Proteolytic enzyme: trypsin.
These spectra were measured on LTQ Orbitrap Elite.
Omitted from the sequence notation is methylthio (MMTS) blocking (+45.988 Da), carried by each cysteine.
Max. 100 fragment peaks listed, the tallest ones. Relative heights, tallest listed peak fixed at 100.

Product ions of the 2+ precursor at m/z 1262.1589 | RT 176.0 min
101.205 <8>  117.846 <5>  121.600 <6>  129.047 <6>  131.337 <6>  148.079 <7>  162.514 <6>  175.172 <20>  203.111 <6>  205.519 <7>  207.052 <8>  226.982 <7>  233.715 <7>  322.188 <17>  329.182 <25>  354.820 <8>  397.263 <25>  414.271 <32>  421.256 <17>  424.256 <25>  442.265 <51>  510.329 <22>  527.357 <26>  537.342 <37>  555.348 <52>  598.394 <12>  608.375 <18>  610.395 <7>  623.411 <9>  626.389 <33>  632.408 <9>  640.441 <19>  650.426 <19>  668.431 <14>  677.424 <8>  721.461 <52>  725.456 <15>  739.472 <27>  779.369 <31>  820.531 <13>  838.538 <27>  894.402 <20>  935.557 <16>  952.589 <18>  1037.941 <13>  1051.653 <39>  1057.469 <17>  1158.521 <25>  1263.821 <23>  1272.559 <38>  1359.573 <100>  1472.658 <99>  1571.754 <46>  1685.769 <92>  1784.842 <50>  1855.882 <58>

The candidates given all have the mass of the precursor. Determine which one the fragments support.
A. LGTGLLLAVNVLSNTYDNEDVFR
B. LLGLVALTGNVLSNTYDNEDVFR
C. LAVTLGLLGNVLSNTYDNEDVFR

(A)

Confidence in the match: 99%
Marked peaks: 322.19 -> y2; 329.18 -> b4; 414.27 -> a5; 421.26 -> y3; 424.26 -> b5-H2O; 442.27 -> b5; 527.36 -> a6; 537.34 -> b6-H2O; 555.35 -> b6; 640.44 -> a7; 650.43 -> b7-H2O; 668.43 -> b7; 721.46 -> b8-H2O; 739.47 -> b8; 779.37 -> y6; 820.53 -> b9-H2O; 838.54 -> b9; 894.40 -> y7; 935.56 -> b10-NH3; 952.59 -> b10; 1051.65 -> b11; 1057.47 -> y8; 1158.52 -> y9; 1272.56 -> y10; 1359.57 -> y11; 1472.66 -> y12; 1571.75 -> y13; 1685.77 -> y14; 1784.84 -> y15; 1855.88 -> y16